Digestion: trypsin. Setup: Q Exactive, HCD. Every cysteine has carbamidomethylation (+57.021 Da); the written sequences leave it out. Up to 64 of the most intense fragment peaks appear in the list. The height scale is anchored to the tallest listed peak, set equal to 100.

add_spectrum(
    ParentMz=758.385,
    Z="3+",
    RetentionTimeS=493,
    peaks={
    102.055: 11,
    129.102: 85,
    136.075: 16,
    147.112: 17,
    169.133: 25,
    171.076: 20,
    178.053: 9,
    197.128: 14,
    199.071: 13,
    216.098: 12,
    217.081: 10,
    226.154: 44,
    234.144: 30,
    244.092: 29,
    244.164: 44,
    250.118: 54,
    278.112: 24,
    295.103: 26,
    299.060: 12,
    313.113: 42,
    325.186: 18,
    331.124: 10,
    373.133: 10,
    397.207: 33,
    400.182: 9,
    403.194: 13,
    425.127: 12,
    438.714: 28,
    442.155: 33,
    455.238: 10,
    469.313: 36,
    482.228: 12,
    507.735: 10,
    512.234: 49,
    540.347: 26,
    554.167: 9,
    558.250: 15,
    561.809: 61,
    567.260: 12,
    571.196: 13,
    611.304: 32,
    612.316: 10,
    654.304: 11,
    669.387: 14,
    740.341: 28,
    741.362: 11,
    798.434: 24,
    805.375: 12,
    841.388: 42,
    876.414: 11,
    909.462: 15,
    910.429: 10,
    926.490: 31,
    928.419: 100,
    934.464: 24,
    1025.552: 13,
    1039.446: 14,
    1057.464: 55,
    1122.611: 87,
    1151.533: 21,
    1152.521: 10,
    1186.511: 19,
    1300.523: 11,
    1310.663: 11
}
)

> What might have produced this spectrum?
NYKPSSQASSTPVQEEAPKPK
Assignment confidence: 99%

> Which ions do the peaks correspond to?
1122.611 is y10, 129.102 is y1-H2O, 561.809 is y10 2+, 250.118 is a2, 226.154 is y2-H2O, 244.164 is y2, 469.313 is y4, 926.490 is y8, 438.714 is b8 2+, 540.347 is y5, 278.112 is b2, 934.464 is y18 2+, 798.434 is y7, 1151.533 is b11, 325.186 is PVQ internal, 147.112 is y1, 136.075 is immonium Y, 558.250 is PSSQAS internal, 909.462 is y8-NH3, 669.387 is y6, 403.194 is b7 2+, 1025.552 is y9, 805.375 is b7, 482.228 is b9 2+, 567.260 is b11-H2O 2+, 654.304 is PVQEEA internal, 102.055 is immonium E, 876.414 is b8, 455.238 is y8-NH3 2+, 400.182 is PSSQ internal
Likely interfering peptide: ESNEESTEVDYSK, 2+, precursor 758.82. Ions: 217.081 is b2, 234.144 is y2, 331.124 is b3, 397.207 is y3, 512.234 is y4, 611.304 is y5, 740.341 is y6, 841.388 is y7, 928.419 is y8, 1057.464 is y9, 1186.511 is y10